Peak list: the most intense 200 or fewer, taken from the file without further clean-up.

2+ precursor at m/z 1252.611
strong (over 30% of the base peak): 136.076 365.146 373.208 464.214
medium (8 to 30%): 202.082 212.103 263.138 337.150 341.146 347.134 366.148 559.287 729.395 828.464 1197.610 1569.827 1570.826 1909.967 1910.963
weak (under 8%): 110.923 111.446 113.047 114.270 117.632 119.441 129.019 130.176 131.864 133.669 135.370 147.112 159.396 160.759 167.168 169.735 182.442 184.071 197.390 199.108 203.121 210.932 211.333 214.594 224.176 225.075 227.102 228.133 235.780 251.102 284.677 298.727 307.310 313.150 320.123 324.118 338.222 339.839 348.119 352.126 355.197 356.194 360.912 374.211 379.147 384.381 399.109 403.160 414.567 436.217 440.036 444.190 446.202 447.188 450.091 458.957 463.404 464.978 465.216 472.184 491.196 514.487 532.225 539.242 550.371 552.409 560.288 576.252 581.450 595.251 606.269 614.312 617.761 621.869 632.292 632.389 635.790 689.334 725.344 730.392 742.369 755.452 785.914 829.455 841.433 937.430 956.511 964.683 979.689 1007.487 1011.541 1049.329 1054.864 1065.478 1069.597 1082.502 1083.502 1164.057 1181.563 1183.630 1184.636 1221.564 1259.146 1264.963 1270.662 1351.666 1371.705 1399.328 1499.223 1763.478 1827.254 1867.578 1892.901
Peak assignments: 136.076 (imm Y) | 147.112 (y1) | 184.071 (b2-H2O) | 199.108 (PT internal) | 202.082 (b2) | 212.103 (PN internal) | 227.102 (EP internal) | 228.133 (NL internal) | 251.102 (SY internal) | 263.138 (YV internal) | 337.150 (a3) | 341.146 (PNE internal) | 347.134 (b3-H2O) | 348.119 (b3-NH3) | 355.197 (y3-H2O) | 356.194 (NLQ internal) | 365.146 (b3) | 366.148 (b3+i) | 373.208 (y3) | 374.211 (y3+i) | 436.217 (a4) | 446.202 (b4-H2O) | 447.188 (b4-NH3) | 464.214 (b4) | 465.216 (b4+i) | 472.184 (MPNE internal) | 559.287 (y4) | 560.288 (y4+i) | 595.251 (b5) | 614.312 (PTTSNL internal) | 729.395 (y6) | 730.392 (y6+i) | 828.464 (y7) | 841.433 (y15-NH3^2) | 956.511 (y8) | 1069.597 (y9) | 1183.630 (y10) | 1184.636 (y10+i) | 1270.662 (y11) | 1569.827 (y14) | 1570.826 (y14+i) | 1909.967 (y17) | 1910.963 (y17+i)
Proposed peptides:
- NSYVMPNEPTTSNLQVGLWPEK (prob. 99%)
Backbone bonds with an ion: 14 of 21
From protein: Very large A-kinase anchor protein (CRYBG3, Q68DQ2)
Precursor neutral mass: 2503.207 Da
Order not shown by the fragments: N1-S2, P6-E8, P9-T11, G17-L18, P20-E21

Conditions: The sample is from Homo sapiens. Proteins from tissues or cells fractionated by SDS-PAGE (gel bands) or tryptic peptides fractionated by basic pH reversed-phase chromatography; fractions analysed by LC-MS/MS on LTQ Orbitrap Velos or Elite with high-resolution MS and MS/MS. Recorded for this sample: clinical group: histologically normal; time: adult; material: testis; extract: basic reversed-phase peptide fractionation; method: basic reversed-phase fractionation, LTQ Orbitrap Elite; fraction: 16. The digesting enzyme was trypsin. Acquired with HCD fragmentation.